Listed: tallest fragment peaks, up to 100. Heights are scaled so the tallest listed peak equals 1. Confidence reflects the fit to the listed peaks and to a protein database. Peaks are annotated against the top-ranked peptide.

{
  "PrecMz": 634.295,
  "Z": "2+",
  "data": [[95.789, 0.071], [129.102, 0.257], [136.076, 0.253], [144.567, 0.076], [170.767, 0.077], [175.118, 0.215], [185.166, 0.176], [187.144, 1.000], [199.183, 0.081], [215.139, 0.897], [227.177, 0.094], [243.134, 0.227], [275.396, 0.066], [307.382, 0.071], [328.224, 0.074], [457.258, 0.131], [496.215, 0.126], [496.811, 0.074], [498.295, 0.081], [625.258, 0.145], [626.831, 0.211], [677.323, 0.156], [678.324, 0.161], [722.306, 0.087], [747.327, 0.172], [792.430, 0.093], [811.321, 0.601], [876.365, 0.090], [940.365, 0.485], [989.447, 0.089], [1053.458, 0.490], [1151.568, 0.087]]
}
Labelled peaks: 187.14 [a(2)], 215.14 [b(2)], 243.13 [internal-LE], 328.22 [b(3)], 457.26 [b(4)], 496.22 [y(4)], 625.26 [y(5)], 747.33 [y(7)-CH4SO], 811.32 [y(7)], 876.37 [y(8)-CH4SO], 940.37 [y(8)], 989.45 [y(9)-CH4SO], 1053.46 [y(9)]
Sequence: TLLEGEESRM(+15.99)S [almost certain, 99%]
Calculated monoisotopic mass: 1266.5762 Da
Matched intensity: 65%
Bond coverage: 5 of 10
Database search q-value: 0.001
From protein: Keratin, type II cytoskeletal 1 (KRT1, P04264)
Observed mass: 1266.575 Da
Specificity: one end was not made by the enzyme
Order not fixed by the main ion series: T1-L2, G5-E6, S8-S11

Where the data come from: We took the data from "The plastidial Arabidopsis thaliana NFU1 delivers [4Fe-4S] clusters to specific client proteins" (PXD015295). Species sampled: Arabidopsis thaliana. Sample conditions: material: seedlings; time: 14 days; extract: anti-GFP co-immunoprecipitate. The protease here was trypsin. The mass spectrometer was Q Exactive. Charge deconvolution was applied to those fragments whose charge was readable.